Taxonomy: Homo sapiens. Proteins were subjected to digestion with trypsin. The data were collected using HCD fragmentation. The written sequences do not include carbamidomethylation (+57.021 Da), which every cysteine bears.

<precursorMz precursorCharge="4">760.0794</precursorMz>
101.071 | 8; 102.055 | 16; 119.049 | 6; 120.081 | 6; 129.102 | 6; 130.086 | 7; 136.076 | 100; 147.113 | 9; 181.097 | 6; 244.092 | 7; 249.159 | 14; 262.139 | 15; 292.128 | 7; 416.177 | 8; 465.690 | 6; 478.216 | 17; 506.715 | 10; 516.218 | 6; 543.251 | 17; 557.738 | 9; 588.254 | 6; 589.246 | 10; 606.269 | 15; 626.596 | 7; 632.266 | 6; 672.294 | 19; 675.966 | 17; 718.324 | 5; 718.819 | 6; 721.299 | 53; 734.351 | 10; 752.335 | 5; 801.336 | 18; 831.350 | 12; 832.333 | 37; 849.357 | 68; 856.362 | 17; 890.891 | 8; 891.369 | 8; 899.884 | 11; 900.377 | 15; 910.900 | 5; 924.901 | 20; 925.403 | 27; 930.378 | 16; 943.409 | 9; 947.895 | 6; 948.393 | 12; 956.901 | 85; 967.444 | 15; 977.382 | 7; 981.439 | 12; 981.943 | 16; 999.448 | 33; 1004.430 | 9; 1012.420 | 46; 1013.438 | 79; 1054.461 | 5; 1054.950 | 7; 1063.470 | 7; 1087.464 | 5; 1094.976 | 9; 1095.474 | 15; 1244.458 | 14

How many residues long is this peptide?
Length: 25 residues.

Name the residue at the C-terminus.
Lysine (K)

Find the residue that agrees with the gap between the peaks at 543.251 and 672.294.
Gap 129.043: glutamate (E), residue mass 129.043.

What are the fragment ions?
147.11 y1 +K, 262.14 y2 +D, 478.22 y4 +SE, 606.27 y5 +Q, 721.30 y6 +D, 849.36 y7 +Q, 1012.42 y8 +Y, 506.72 y8^2+, 1054.46 y17^2+, 543.25 b5, 672.29 b6 +E, 801.34 b7 +E, 930.38 b8 +E, 465.69 b8^2+, 516.22 b9^2+ +T, 718.32 b12^2+ +TFR, 856.36 b14^2+ +M(+15.99)E, 899.88 b15^2+ +S, 956.90 b16^2+ +N, 1013.44 b17^2+ +L, 675.97 b17^3+, 1094.98 b18^2+ +Y, 129.10 y1-18, 130.09 y1-17, 588.25 y5-18, 589.25 y5-17, 831.35 y7-18, 832.33 y7-17, 416.18 y7-18^2+, 557.74 b10-18^2+, 891.37 b15-17^2+, 947.90 b16-18^2+, 948.39 b16-17^2+, 1004.43 b17-18^2+, 244.09 internal QD, 292.13 internal YQ, 101.07 immonium Q, 102.06 immonium E, 120.08 immonium F, 136.08 immonium Y, 718.82 b12^2+ 13C, 900.38 b15^2+ 13C, 1095.47 b18^2+ 13C

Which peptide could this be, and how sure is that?
ARAEDEEETTFRM(+15.99)ESNLYQDQSEDK (prob. 99%)

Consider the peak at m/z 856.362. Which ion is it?
Ion b14^2+ is the peak at m/z 856.362: the first 14 residues (ARAEDEEETTFRME), charge 2+.

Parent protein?
Small integral membrane protein 24 (SMIM24, O75264), residues 59 to 83.